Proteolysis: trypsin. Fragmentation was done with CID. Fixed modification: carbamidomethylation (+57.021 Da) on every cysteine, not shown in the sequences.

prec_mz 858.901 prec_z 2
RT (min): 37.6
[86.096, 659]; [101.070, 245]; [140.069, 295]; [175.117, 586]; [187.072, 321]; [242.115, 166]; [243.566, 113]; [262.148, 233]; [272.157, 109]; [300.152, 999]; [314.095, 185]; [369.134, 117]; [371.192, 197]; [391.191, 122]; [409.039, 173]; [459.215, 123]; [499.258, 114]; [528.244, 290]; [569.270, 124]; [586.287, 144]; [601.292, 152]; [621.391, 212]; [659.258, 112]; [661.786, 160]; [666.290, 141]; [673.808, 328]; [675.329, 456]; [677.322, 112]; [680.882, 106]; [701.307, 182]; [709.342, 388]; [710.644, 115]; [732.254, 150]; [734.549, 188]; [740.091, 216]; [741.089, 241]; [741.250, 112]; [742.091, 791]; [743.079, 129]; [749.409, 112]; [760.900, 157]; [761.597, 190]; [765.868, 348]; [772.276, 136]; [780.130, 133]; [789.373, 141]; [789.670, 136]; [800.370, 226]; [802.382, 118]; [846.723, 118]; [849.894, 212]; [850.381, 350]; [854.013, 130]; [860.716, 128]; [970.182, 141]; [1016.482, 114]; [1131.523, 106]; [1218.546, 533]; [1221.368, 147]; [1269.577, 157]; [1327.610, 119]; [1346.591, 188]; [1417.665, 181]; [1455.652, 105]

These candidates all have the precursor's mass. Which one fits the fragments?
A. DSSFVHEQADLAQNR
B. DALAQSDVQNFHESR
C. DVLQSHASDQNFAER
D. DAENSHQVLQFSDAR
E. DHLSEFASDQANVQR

Best fit: B
Count the b and y ions that match: 1 for A, 22 for B, 1 for C, 4 for D and 2 for E.

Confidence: 99%
Identified fragments: 86.096 = imm(L/I); 101.070 = imm(Q); 175.117 = y1; 187.072 = b2; 262.148 = y2; 272.157 = a3; 300.152 = b3; 371.192 = b4; 391.191 = y3; 459.215 = y7++; 499.258 = b5; 528.244 = y4; 586.287 = b6; 673.808 = y11++; 675.329 = y5; 701.307 = b7; 765.868 = y13++; 789.373 = y6; 800.370 = b8; 849.894 = precursor-H2O++; 850.381 = precursor-NH3++; 1016.482 = y8; 1131.523 = y9; 1218.546 = y10; 1346.591 = y11; 1417.665 = y12; 1455.652 = b13